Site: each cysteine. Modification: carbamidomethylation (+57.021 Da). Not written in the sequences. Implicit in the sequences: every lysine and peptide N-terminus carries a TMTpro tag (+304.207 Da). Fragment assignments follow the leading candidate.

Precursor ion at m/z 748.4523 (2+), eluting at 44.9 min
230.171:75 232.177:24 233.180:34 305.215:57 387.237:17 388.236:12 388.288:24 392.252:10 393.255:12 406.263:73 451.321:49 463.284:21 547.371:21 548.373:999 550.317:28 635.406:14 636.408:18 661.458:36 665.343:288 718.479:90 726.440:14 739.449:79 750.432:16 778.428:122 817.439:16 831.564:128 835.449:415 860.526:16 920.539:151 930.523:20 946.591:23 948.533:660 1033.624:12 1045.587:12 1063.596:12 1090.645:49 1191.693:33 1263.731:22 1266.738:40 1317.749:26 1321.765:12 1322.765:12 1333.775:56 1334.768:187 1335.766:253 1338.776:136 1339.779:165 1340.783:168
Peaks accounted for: 451.32 y1 +K, 548.37 y2 +P, 661.46 y3 +I, 718.48 y4 +G, 831.56 y5 +L, 946.59 y6 +D, 1033.62 y7 +S, 1090.65 y8 +G, 406.26 b1 +T, 463.28 b2 +G, 550.32 b3 +S, 665.34 b4 +D, 778.43 b5 +L, 835.45 b6 +G, 948.53 b7 +I, 1045.59 b8 +P, 817.44 b6-H2O, 930.52 b7-H2O, 750.43 a5, 920.54 a7, 739.45 precursor-H2O 2+, 305.22 whole tag
What it could be:
#1 TGSDLGIPK [0.99]
Mods: only the fixed ones
Molecular formula: C54[13C]14H116N12[15N]4O20
Mass error: -0.2 ppm
Cleavages seen: 8 of 8
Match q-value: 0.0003
Protein: Reticulon-3 (Rtn3, Q9ES97)
Position in protein: 732-740
Protein's organism: Mus musculus
Observed mass: 1494.890 Da
Order not shown by the fragments: none

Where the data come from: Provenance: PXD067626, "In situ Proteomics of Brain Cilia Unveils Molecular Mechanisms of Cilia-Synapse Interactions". The sample under study is from Mus musculus. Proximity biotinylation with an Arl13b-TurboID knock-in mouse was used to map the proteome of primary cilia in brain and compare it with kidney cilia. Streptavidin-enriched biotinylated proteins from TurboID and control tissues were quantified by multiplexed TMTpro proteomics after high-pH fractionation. Recorded for this sample: extract: streptavidin-enriched biotinylated proteins; fraction: fraction 7. Digested with trypsin. Tandem mass spectra were obtained by HCD.